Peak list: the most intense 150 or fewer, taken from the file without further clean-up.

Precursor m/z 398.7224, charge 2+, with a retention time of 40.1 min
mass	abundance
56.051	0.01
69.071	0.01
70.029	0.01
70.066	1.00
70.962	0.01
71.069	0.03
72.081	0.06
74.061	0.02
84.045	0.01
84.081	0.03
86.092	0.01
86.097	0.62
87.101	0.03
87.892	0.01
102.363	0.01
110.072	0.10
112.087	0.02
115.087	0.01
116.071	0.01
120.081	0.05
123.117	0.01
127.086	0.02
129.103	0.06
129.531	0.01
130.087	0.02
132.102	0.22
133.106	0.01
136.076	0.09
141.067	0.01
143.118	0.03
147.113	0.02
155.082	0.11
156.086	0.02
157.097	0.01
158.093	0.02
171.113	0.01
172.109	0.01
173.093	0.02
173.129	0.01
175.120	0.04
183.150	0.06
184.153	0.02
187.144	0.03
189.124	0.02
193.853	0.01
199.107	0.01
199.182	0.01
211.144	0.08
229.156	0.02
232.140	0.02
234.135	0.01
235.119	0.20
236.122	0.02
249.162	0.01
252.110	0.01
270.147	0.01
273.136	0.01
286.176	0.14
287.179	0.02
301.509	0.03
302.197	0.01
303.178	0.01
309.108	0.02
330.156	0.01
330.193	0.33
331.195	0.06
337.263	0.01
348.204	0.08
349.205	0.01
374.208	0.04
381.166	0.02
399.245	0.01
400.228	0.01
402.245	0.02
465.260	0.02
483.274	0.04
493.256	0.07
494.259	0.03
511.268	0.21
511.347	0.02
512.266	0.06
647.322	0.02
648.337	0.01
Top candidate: HPLYPGL 95%
Monoisotopic mass: 795.4279 Da
Precursor mass error: +2.9 ppm
Matched intensity: 80%
Bond coverage: 5 of 6
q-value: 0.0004
Taxon: Streptomyces peucetius
Marked peaks: 132.102 = y1, 189.124 = y2, 286.176 = y3, 235.119 = b2, 348.204 = b3, 511.268 = b4, 171.113 = y2-18, 330.193 = b3-18, 493.256 = b4-18, 483.274 = a4, 127.086 = internal-PG-28, 155.082 = internal-PG, 183.150 = internal-PL-28, 211.144 = internal-PL, 374.208 = internal-PLY, 70.066 = imm. P, 86.097 = imm. L/I, 110.072 = imm. H, 136.076 = imm. Y, 71.069 = imm. P M+1, 87.101 = imm. L/I M+1, 133.106 = y1 M+1, 156.086 = internal-PG M+1, 184.153 = internal-PL-28 M+1, 236.122 = b2 M+1, 287.179 = y3 M+1, 331.195 = b3-18 M+1, 349.205 = b3 M+1, 494.259 = b4-18 M+1, 512.266 = b4 M+1

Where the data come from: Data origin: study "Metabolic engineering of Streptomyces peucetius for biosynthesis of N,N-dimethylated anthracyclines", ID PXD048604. Species of origin: Streptomyces peucetius subsp. caesius. The industrial Streptomyces peucetius strain G001 was engineered with aclarubicin and rhodomycin pathway genes and a dnrS deletion to produce N,N-dimethylated anthracyclines. Label-free quantitative proteomics of the engineered strain MAG304, grown in E1 medium and harvested after 2, 3 or 4 days, was used to check whether the P450 DoxA is abundant enough. The digesting enzyme was trypsin. Instrument: Q Exactive HF (fragmentation by HCD).